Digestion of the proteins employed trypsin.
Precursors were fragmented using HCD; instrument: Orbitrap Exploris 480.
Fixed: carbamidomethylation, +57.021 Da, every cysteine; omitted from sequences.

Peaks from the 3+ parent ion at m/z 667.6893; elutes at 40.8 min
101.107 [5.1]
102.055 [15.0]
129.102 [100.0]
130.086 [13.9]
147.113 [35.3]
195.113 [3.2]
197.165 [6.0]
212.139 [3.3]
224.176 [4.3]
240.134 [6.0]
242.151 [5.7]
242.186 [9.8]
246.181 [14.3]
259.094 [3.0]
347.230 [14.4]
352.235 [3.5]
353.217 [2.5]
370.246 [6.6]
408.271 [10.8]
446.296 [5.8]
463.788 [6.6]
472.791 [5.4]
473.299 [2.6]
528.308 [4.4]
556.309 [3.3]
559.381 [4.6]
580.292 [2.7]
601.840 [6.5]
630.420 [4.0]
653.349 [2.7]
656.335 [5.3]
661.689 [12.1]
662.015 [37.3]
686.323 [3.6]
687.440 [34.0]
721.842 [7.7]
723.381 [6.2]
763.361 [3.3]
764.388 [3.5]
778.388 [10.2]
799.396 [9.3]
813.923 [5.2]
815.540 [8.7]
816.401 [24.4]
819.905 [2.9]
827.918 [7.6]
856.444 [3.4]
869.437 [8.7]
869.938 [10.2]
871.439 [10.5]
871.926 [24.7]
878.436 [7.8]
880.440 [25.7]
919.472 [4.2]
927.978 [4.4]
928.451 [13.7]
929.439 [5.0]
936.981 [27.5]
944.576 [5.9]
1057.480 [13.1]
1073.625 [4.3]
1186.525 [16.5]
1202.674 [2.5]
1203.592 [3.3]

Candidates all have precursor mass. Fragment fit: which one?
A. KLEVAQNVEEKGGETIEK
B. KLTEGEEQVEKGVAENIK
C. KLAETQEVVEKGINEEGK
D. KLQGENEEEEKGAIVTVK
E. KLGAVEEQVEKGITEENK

KLQGENEEEEKGAIVTVK (D). How many b and y ions match? 5 for A, 6 for B, 5 for C, 30 for D and 7 for E.

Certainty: almost certain
Peak assignments: 147.113 y1, 246.181 y2, 347.230 y3, 446.296 y4, 559.381 y5, 630.420 y6, 687.440 y7, 815.540 y8, 408.271 y8²⁺, 944.576 y9, 472.791 y9²⁺, 1073.625 y10, 1202.674 y11, 601.840 y11²⁺, 723.381 y13²⁺, 816.401 y15²⁺, 880.440 y16²⁺, 936.981 y17²⁺, 242.186 b2, 370.246 b3, 556.309 b5, 799.396 b7, 1057.480 b9, 1186.525 b10, 686.323 b12²⁺, 721.842 b13²⁺, 778.388 b14²⁺, 827.918 b15²⁺, 878.436 b16²⁺, 927.978 b17²⁺, 129.102 y1-H2O, 130.086 y1-NH3, 463.788 y9-H2O²⁺, 528.308 y10-H2O²⁺, 871.439 y16-H2O²⁺, 871.926 y16-NH3²⁺, 224.176 b2-H2O, 352.235 b3-H2O, 353.217 b3-NH3, 869.437 b16-H2O²⁺, 869.938 b16-NH3²⁺, 919.472 b17-NH3²⁺, 101.107 a1, 661.689 prec-H2O³⁺, 662.015 prec-NH3³⁺, 242.151 int. LQ, 259.094 int. EE, 102.055 imm. E